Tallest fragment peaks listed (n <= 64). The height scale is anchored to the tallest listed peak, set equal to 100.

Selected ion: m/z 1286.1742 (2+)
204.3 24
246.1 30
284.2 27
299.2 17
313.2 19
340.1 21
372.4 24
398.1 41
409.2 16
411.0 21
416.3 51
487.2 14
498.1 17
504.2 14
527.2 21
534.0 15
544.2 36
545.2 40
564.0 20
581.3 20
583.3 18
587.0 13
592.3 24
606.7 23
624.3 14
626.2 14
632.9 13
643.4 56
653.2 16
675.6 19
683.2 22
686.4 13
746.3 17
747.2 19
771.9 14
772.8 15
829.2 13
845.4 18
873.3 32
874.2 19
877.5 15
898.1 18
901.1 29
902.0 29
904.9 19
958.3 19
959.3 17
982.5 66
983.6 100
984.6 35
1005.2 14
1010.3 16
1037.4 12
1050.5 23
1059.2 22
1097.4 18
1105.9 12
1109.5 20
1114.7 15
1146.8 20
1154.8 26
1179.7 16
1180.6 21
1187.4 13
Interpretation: TISYVEAHGTGTSLGDPIEVQGLVK - 0.99
Calculated monoisotopic mass: 2570.3228 Da
Backbone bonds with an ion: 7 of 24
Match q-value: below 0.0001
Protein: Polyketide synthase PksM (pksM, P40872)
Residues: 697-721
Species: Bacillus subtilis
Order not shown by the fragments: T1-G9, T10-G15, P17-E19, G22-L23, V24-K25
Peak identities: 246.1 -> y2 | 416.3 -> y4 | 544.2 -> y5 | 643.4 -> y6 | 982.5 -> y9 | 1097.4 -> y10 | 958.3 -> b9 | 398.1 -> y4-H2O | 284.2 -> b3-H2O | 746.3 -> b7-H2O | 873.3 -> a8

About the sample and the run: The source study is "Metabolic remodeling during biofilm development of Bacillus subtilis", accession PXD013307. Sampled organism(s): Bacillus subtilis subsp. subtilis NCIB 3610 = ATCC 6051 = DSM 10. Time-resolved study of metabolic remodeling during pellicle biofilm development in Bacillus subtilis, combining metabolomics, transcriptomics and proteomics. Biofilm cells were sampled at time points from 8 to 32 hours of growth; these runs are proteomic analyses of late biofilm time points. Conditions of this sample: strain: NCIB 3610; material: pellicle biofilm cells; time: 28 h. The sample was digested using trypsin. Fragmentation was done with HCD. MS2 resolution: low (0.5 m/z tolerance).